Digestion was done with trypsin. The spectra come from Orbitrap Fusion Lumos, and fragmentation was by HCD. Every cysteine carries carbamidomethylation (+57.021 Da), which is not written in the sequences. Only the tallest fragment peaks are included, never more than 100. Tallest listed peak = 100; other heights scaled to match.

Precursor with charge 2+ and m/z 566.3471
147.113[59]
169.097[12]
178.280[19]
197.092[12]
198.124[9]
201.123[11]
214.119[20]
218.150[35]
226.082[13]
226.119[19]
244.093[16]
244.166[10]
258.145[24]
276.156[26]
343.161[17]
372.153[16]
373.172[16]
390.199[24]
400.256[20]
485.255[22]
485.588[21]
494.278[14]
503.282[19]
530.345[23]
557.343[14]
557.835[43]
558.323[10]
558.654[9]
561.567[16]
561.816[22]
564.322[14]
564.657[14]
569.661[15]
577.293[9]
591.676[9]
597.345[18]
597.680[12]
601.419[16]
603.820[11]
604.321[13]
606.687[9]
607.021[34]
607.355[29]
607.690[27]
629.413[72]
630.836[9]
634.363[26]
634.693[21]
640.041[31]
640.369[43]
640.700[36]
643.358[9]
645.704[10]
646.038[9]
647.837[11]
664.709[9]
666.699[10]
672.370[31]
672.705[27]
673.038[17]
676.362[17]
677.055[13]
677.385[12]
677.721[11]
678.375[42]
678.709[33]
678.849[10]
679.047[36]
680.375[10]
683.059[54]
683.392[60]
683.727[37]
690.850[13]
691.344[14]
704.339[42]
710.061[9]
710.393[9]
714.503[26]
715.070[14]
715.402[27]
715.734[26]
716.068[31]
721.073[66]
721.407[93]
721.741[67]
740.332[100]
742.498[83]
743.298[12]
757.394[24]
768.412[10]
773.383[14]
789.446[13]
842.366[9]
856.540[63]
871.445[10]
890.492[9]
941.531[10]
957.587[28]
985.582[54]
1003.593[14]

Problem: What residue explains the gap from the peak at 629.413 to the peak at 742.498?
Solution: gap=113.085; residue=leucine or isoleucine (L/I); residue mass=113.084

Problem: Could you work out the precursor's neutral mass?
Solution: Computed: 1130.680 Da. Method: (m/z − 1.00728) × 2.

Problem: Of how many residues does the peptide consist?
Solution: 9 residues long.

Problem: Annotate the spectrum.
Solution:
147.113	y1+
276.156	y2+
390.199	y3+
503.282	y4+
530.345	b4+
629.413	b5+
742.498	b6+
856.540	b7+
985.582	b8+
258.145	y2-H2O+
373.172	y3-NH3+
601.419	a5+
714.503	a6+
957.587	a8+
557.343	precursor-H2O++
557.835	precursor-NH3++

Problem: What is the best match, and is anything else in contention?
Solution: RFILVLNEK
Assignment confidence: firm

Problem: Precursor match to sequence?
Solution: From the calculated m/z, 566.3479, an error of -1.4 ppm follows.

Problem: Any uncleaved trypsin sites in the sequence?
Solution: After R1; 1 in total.